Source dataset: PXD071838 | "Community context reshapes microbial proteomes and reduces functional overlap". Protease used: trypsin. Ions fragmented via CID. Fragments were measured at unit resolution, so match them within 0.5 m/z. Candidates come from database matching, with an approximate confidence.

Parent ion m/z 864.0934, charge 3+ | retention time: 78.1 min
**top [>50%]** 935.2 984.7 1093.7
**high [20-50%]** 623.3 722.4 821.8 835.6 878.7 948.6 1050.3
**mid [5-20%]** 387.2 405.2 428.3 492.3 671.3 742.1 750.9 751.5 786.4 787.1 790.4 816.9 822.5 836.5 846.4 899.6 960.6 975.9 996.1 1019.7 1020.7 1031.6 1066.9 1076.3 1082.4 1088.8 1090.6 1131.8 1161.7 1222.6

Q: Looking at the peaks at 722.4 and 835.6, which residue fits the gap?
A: Here the gap is 113.2, a match for leucine or isoleucine (L/I) with its residue mass of 113.1.

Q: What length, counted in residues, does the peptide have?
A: Residue count: 27.

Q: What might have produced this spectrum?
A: DGGVVTAANSSGINDAAAAIIVMSEEK (prob. 0.99)

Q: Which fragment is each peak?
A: 387.2: y3-H2O; 405.2: y3; 428.3: b5; 492.3: y4; 623.3: y5; 671.3: b8; 722.4: y6; 742.1: b17-H2O++; 750.9: b17++; 786.4: b18++; 821.8: b19++; 835.6: y7; 836.5: y7 isotope; 878.7: b20++; 935.2: b21++; 948.6: y8; 960.6: y19++; 984.7: b22++; 996.1: y20++; 1019.7: y9; 1020.7: y9 isotope; 1031.6: y21++; 1050.3: b23++; 1082.4: y22++; 1090.6: y10; 1093.7: b24++; 1131.8: y23++; 1161.7: y11; 1222.6: b26++

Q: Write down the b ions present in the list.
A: b5, b8, b17, b18, b19, b20, b21, b22, b23, b24 and b26.

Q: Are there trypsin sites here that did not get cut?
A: None present.

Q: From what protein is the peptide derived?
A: Acetyl-CoA acetyltransferase (SAMN02745229_04076, A0A1M6GEC1, Butyrivibrio fibrisolvens), residues 239 to 265.